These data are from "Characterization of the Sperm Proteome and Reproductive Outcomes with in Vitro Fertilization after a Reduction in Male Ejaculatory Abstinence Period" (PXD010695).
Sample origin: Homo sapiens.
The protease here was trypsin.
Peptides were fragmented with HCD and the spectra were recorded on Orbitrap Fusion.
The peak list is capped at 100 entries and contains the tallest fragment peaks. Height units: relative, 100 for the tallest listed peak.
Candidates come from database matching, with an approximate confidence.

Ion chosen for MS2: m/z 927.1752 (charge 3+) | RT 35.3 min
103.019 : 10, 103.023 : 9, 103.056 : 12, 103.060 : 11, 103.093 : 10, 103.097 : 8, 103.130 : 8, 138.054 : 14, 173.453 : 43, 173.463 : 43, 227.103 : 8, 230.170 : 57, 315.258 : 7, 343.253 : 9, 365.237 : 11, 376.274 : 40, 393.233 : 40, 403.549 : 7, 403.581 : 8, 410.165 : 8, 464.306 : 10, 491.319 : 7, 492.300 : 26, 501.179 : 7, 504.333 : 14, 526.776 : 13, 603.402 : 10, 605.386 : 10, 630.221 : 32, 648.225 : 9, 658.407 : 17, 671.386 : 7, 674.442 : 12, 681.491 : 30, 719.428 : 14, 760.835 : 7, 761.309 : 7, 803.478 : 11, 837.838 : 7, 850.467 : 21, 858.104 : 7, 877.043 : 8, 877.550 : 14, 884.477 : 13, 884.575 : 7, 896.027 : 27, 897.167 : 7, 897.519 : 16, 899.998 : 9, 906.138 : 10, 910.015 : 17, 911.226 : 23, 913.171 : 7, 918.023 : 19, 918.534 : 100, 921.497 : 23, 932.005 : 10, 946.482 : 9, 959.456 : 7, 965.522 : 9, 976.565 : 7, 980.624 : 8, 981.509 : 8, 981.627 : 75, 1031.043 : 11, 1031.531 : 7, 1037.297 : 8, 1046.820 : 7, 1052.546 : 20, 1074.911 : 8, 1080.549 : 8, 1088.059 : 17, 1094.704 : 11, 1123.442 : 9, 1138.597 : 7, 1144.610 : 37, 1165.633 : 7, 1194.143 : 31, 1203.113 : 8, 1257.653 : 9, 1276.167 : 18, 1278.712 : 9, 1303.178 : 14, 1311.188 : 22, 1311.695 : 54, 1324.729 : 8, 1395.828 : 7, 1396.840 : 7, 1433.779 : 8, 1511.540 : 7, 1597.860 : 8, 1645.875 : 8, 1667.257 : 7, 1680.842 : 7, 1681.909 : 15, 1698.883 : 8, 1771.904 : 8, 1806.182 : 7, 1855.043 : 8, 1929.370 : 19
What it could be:
1) [+229.1629]-YVLNMMALLC[+57.0215]APVRDEAVQK[+229.1629] | 0.99
PTMs: a TMT 6/10/11-plex tag on the N-terminus, carbamidomethylation on C10 and a TMT 6/10/11-plex tag on K20
Elemental formula: C117[13C]8H209N29[15N]2O33S3
Calculated mass: 2778.5000 Da
Precursor mass error: +1.3 ppm
Backbone bonds with an ion: 15 of 19
Protein's organism: Homo sapiens
Interpreted peaks:
230.170	intact tag
365.237	a1
376.274	y1
393.233	b1
464.306	a2
492.300	b2
504.333	y2
603.402	y3
605.386	b3
671.386	y10 2+
674.442	y4
719.428	b4
803.478	y5
850.467	b5
899.998	y14 2+
921.497	p-NH3 3+
965.522	y15 2+
981.509	b6
1031.043	y16 2+
1052.546	b7
1080.549	b17-NH3 2+
1088.059	y17 2+
1138.597	b18 2+
1144.610	y18 2+
1165.633	b8
1194.143	y19 2+
1278.712	b9
1324.729	y10-NH3
1597.860	y12-NH3